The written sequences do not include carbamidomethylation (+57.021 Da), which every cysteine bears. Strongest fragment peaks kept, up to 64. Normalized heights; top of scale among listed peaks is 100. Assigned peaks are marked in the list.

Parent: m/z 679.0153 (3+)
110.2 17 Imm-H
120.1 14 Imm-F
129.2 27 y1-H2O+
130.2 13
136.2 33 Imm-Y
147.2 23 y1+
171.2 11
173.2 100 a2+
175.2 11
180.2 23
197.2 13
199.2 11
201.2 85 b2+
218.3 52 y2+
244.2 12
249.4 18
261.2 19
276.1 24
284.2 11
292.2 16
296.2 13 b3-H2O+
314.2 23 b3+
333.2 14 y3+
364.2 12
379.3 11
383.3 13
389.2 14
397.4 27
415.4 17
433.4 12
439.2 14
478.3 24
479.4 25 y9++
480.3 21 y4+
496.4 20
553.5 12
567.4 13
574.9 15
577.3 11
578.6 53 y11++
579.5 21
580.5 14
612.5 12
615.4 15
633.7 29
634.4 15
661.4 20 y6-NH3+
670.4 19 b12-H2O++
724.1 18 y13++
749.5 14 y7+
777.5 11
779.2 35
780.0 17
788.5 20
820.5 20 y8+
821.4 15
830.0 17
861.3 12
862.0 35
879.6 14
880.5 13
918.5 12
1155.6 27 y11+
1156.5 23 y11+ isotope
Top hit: SLIM[Oxidation]QYQPTHAAVVFDAK
ID confidence: 99%
Modifications: oxidation on M4 | Calculated monoisotopic mass: 2034.0244 Da | Error: -0.2 ppm | Matched intensity: 48% | Residues the ladder does not order: S1-L2, M4-Q5, Y6-Q7, P8-T9, A12-V14

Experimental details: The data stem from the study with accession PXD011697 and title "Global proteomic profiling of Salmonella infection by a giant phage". The specimen is from Salmonella phage SPN3US. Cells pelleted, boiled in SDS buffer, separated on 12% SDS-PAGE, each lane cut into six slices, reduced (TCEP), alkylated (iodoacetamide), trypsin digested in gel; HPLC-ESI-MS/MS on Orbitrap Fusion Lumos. Sample details: material: cells; medium: M9CA medium with glucose. The digestion used trypsin. Which instrument? Orbitrap Fusion Lumos. MS2 resolution: low (0.5 m/z tolerance).